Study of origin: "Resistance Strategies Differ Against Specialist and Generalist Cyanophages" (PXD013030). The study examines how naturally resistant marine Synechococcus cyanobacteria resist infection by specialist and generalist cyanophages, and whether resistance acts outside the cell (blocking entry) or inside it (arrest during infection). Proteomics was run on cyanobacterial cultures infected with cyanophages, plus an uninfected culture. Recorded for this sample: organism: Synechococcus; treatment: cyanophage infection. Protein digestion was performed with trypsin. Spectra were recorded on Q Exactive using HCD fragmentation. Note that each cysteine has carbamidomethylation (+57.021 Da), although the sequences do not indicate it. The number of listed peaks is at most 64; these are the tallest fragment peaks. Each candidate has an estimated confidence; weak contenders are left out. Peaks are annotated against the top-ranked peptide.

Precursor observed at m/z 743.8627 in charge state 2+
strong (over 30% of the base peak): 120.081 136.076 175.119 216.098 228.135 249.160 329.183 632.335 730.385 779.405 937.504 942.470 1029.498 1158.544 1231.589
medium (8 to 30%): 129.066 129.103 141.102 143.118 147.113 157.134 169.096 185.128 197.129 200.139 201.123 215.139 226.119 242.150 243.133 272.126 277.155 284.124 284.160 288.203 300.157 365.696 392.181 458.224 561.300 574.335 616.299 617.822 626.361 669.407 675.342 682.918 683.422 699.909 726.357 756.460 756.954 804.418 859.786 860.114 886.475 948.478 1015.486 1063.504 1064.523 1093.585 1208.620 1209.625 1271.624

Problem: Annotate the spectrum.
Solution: 175.12 (y1 +R) | 288.20 (y2 +L) | 561.30 (y5 +SGE) | 632.34 (y6 +A) | 779.41 (y7 +F) | 942.47 (y8 +Y) | 1029.50 (y9 +S) | 1158.54 (y10 +E) | 1271.62 (y11 +L) | 216.10 (b2 +TN) | 329.18 (b3 +L) | 458.22 (b4 +E) | 200.14 (internal-NL-CO) | 215.14 (internal-LE-CO) | 228.14 (internal-NL) | 243.13 (internal-LE) | 300.16 (internal-GEL) | 120.08 (immonium F) | 136.08 (immonium Y)

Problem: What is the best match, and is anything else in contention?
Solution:
#1 TNLESYFASGELR (confidence 99%)

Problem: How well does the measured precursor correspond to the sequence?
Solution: The error is +0.6 ppm relative to the theoretical m/z of 743.8623.

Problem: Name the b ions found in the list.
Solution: b2, b3 and b4.

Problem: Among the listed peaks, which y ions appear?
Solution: y1, y2, y5, y6, y7, y8, y9, y10 and y11.